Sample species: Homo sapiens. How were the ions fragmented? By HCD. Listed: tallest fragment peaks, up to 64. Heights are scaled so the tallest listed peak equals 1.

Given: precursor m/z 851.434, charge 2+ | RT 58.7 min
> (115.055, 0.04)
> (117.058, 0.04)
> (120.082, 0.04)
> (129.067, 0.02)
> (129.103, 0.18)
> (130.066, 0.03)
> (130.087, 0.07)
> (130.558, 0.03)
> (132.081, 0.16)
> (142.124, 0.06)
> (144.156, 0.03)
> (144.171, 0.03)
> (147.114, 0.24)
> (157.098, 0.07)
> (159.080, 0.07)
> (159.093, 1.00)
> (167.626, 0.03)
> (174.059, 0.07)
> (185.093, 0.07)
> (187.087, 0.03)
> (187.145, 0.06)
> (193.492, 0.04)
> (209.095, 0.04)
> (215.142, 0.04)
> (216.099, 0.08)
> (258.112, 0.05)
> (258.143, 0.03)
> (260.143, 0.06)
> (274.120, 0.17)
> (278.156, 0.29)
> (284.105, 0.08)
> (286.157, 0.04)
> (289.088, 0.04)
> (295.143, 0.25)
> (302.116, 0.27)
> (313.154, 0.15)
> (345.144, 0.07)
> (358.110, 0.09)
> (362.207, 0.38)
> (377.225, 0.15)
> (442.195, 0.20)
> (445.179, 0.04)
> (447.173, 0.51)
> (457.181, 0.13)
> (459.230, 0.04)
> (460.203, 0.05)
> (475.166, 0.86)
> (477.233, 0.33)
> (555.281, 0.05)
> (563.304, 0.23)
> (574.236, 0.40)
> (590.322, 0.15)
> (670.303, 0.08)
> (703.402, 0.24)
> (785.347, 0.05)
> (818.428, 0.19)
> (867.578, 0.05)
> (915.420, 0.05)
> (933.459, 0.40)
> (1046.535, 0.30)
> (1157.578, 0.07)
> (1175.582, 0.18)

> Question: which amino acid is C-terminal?
Lysine, i.e. K.

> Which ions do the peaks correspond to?
129.103 [y1-H2O], 130.087 [y1-NH3], 147.114 [y1], 187.145 [a2], 215.142 [b2], 258.143 [y2-NH3], 295.143 [int(PSQ-H2O)], 313.154 [int(PSQ)], 345.144 [int(SQE)], 362.207 [y3], 442.195 [int(PSQE)], 459.230 [y4-H2O], 460.203 [y4-NH3], 477.233 [y4], 555.281 [int(PSQEL)], 590.322 [y5], 670.303 [int(PSQELD)], 703.402 [y6], 818.428 [y7], 933.459 [y8], 1046.535 [y9], 1157.578 [y10-H2O], 1175.582 [y10]

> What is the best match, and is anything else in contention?
LTPSQELDDLIDSQK
Probability correct: 0.99

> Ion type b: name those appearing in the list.
b2.

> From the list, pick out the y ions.
y1, y3, y4, y5, y6, y7, y8, y9 and y10.

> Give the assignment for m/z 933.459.
m/z 933.459 is y8: the last 8 residues (DDLIDSQK), charge 1+.